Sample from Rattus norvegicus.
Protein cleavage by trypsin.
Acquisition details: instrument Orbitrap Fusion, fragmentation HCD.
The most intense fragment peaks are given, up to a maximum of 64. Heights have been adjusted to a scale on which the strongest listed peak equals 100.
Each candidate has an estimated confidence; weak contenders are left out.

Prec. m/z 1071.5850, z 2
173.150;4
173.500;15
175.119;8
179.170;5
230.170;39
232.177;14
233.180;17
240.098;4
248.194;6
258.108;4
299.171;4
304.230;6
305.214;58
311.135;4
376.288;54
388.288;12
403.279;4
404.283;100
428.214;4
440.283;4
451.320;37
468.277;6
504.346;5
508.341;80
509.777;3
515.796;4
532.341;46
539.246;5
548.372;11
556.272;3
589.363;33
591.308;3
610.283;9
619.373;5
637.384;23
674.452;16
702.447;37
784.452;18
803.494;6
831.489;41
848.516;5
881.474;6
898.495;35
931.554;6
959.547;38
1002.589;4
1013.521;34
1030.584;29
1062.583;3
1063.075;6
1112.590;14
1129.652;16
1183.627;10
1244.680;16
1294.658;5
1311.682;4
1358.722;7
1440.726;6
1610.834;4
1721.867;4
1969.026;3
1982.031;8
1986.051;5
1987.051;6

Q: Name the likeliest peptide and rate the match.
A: (+304.21)-VQGLEQAVDNFEGK(+304.21) (0.99)

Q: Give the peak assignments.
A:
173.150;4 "?"
173.500;15 "?"
175.119;8 "?"
179.170;5 "?"
230.170;39 "?"
232.177;14 "?"
233.180;17 "?"
240.098;4 "int. EQ-18"
248.194;6 "?"
258.108;4 "int. EQ"
299.171;4 "int. QGL"
304.230;6 "?"
305.214;58 "cleaved tag"
311.135;4 "?"
376.288;54 "a1"
388.288;12 "?"
403.279;4 "?"
404.283;100 "b1"
428.214;4 "int. QGLE"
440.283;4 "?"
451.320;37 "y1"
468.277;6 "?"
504.346;5 "a2"
508.341;80 "y2"
509.777;3 "?"
515.796;4 "?"
532.341;46 "b2"
539.246;5 "?"
548.372;11 "?"
556.272;3 "?"
589.363;33 "b3"
591.308;3 "?"
610.283;9 "?"
619.373;5 "y3-18"
637.384;23 "y3"
674.452;16 "a4"
702.447;37 "b4"
784.452;18 "y4"
803.494;6 "a5"
831.489;41 "b5"
848.516;5 "?"
881.474;6 "y5-17"
898.495;35 "y5"
931.554;6 "a6"
959.547;38 "b6"
1002.589;4 "a7"
1013.521;34 "y6"
1030.584;29 "b7"
1062.583;3 "p-18^2+"
1063.075;6 "p-17^2+"
1112.590;14 "y7"
1129.652;16 "b8"
1183.627;10 "y8"
1244.680;16 "b9"
1294.658;5 "y9-17"
1311.682;4 "y9"
1358.722;7 "b10"
1440.726;6 "y10"
1610.834;4 "y12"
1721.867;4 "y13-17"
1969.026;3 "?"
1982.031;8 "?"
1986.051;5 "?"
1987.051;6 "?"

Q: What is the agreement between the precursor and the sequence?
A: Expected m/z 1071.5880; deviation -2.8 ppm.

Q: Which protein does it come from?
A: BAG family molecular chaperone regulator 3 (Bag3, A6IA08), residues 434 to 447.

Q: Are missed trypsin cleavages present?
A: None.